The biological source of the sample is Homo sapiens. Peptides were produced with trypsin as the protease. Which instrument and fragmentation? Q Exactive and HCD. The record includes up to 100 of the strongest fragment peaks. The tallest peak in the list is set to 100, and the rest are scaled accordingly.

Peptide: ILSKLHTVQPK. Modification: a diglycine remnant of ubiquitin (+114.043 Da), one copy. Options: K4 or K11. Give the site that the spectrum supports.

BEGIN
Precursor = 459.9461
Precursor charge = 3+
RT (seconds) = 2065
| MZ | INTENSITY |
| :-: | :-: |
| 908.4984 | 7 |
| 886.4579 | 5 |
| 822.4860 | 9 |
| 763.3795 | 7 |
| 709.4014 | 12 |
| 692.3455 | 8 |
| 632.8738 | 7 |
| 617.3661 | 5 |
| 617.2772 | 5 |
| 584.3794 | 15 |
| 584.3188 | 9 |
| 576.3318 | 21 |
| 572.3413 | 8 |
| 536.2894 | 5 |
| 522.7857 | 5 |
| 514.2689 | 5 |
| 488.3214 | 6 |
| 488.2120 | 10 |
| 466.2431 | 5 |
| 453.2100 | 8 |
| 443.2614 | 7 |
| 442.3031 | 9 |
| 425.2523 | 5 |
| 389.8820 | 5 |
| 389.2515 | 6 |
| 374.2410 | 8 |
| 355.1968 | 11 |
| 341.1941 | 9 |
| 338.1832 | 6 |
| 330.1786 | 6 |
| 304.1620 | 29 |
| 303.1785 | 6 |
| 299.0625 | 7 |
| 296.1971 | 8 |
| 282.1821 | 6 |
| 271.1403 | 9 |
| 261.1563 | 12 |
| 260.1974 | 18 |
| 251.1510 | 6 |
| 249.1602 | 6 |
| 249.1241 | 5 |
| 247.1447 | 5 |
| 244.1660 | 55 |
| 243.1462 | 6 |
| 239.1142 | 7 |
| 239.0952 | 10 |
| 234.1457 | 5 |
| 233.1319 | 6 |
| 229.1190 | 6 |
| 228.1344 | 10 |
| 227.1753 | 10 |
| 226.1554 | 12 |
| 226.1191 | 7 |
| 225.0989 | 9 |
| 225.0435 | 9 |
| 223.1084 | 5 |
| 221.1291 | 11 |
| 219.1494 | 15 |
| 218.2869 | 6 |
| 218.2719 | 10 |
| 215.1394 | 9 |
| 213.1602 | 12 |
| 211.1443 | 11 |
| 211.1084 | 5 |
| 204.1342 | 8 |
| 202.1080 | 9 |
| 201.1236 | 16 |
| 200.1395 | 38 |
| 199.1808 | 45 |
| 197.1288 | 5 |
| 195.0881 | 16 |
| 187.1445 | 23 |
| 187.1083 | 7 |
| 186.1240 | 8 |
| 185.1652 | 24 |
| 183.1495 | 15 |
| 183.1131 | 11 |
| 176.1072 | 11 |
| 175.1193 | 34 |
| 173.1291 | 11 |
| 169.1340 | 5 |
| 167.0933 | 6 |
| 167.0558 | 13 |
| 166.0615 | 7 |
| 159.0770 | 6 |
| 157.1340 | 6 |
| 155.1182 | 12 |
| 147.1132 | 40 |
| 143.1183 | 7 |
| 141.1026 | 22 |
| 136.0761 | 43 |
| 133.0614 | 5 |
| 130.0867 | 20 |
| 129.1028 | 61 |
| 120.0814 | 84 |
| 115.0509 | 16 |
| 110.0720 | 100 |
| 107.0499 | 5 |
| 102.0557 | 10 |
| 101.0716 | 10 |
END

Result: site K4, ILSK[GG]LHTVQPK. A fit to y1 at 147.1132, y2 at 244.1660 and y6 at 709.4014 is obtained with K4 and not with K11.

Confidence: 0.99
Ion assignments: 147.1132 y1 | 244.1660 y2 | 572.3413 y5 | 709.4014 y6 | 822.4860 y7 | 576.3318 y9++ | 632.8738 y10++ | 227.1753 b2 | 129.1028 y1-H2O | 130.0867 y1-NH3 | 226.1554 y2-H2O | 296.1971 b3-H2O | 199.1808 a2 | 338.1832 int. HTV | 425.2523 int. LSK[GG]-H2O | 443.2614 int. LSK[GG] | 466.2431 int. HTVQ | 101.0716 Imm-Q | 110.0720 Imm-H